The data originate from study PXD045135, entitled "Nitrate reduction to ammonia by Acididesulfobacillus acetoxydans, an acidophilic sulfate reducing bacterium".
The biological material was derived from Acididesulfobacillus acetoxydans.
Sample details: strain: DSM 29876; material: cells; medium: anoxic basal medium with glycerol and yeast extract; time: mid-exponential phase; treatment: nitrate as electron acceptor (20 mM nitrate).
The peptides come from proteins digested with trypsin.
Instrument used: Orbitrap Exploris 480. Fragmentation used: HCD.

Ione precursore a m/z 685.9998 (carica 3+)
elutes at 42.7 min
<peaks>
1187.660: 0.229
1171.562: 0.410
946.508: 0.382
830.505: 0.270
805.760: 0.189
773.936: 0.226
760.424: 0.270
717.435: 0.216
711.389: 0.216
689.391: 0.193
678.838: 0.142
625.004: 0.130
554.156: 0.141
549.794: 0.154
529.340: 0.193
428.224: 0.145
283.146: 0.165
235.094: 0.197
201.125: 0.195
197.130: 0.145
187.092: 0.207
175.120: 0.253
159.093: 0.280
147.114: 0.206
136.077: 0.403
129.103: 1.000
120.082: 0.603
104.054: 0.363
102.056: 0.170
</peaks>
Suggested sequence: MMADWYAQLWAESLGKR [0.90]
Modifications: none
Molecular formula: C93H138N24O25S2
Calculated monoisotopic mass: 2054.9706 Da
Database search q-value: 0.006
From protein: Glucose-6-phosphate isomerase (pgi, A0A8S0XBH7)
Position in protein: 285-301
Protein's organism: Acididesulfobacillus acetoxydans
Residues the ladder does not order: M1-W5, Y6-A7, Q8-L9, E12-K16
Interpreted peaks:
  175.120 y1 +R
  689.391 y6
  760.424 y7 +A
  946.508 y8 +W
  1187.660 y10 +QL
  711.389 y12++ +YA
  235.094 a2
  102.056 immonium E
  104.054 immonium M
  136.077 immonium Y
  159.093 immonium W